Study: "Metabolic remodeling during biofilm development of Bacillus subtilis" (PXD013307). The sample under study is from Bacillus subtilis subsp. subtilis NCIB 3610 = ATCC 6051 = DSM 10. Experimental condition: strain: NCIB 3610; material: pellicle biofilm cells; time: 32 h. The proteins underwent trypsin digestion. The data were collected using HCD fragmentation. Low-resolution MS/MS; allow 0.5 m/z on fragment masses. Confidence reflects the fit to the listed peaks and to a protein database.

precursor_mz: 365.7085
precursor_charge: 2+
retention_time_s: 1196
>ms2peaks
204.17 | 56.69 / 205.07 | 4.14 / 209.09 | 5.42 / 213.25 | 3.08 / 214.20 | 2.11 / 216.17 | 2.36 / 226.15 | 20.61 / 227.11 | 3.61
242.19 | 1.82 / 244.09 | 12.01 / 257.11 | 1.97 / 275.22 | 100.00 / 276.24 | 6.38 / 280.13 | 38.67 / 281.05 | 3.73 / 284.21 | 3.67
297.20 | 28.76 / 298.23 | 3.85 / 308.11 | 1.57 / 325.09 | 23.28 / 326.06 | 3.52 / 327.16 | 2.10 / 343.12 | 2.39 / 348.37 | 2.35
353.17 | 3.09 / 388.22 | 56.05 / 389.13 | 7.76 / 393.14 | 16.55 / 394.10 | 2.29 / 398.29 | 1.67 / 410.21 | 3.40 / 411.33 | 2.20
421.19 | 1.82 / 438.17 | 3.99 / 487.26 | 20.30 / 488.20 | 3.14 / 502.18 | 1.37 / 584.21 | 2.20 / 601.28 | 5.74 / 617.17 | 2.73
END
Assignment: ENVLAGK
Confidence in the match: very strong
Modified residues: none | Calculated monoisotopic mass: 729.4021 Da | Precursor mass error: +0.5 ppm | Explained intensity: 67% | From protein: Ketol-acid reductoisomerase (NADP(+)) (ilvC, P37253) | Protein positions: 12-18 | Species: Bacillus subtilis | Neutral mass: 729.402 Da | Order not shown by the fragments: G6-K7
Fragment matches:
y2	204.17
y3	275.22
y4	388.22
y5	487.26
y6	601.28
b2	244.09
b3	343.12
b2-H2O	226.15
b3-H2O	325.09
b4-H2O	438.17
a2	216.17
y4 M+1	389.13
y5 M+1	488.20